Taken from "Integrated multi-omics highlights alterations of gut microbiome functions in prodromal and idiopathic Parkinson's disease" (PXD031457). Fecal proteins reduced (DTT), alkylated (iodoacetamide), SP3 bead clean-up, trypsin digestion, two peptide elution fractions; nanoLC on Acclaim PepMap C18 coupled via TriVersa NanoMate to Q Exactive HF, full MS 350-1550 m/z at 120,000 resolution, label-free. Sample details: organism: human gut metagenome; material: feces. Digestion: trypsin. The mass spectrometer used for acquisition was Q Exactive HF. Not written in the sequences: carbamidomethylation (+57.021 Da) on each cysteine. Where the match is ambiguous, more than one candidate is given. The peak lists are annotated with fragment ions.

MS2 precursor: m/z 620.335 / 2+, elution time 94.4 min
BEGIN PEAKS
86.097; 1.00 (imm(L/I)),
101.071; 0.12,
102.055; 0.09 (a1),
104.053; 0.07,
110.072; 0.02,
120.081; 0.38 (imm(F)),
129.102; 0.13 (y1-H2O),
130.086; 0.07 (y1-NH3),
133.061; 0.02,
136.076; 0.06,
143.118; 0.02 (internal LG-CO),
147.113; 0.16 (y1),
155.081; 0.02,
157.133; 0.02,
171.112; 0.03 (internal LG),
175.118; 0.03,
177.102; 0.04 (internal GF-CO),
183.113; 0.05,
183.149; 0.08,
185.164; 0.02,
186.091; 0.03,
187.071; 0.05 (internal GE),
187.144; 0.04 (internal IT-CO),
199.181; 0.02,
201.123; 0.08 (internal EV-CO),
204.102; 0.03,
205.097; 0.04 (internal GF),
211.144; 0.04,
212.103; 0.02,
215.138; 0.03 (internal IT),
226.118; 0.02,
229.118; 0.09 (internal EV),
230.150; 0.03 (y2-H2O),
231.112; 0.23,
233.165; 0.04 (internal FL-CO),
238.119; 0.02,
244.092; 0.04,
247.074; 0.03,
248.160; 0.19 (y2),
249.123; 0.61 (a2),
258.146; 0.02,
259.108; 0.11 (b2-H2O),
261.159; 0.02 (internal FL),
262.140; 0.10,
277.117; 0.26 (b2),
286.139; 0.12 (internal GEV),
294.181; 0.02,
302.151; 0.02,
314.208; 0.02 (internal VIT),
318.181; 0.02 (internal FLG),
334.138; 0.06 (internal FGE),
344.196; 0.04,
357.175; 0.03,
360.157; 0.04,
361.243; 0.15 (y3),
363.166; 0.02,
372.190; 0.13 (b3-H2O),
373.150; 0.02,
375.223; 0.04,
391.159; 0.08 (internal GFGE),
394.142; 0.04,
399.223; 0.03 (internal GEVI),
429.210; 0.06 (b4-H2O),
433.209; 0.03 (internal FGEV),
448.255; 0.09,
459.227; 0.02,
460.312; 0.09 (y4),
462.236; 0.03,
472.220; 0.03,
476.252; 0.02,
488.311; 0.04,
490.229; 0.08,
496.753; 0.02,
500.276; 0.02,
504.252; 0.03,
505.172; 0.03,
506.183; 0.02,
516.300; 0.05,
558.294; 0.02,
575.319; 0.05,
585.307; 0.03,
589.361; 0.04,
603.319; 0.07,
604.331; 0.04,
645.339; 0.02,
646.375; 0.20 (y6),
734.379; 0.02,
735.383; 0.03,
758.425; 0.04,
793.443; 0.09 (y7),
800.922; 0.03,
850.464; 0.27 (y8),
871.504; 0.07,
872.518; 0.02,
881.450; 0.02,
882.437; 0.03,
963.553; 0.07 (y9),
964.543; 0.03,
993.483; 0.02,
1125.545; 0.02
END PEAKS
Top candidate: EFLGFGEVITK (confidence 0.99)
Mods: none
Molecular formula: C59H90N12O17
Backbone bonds with an ion: 8 of 10
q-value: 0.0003
Observed mass: 1238.655 Da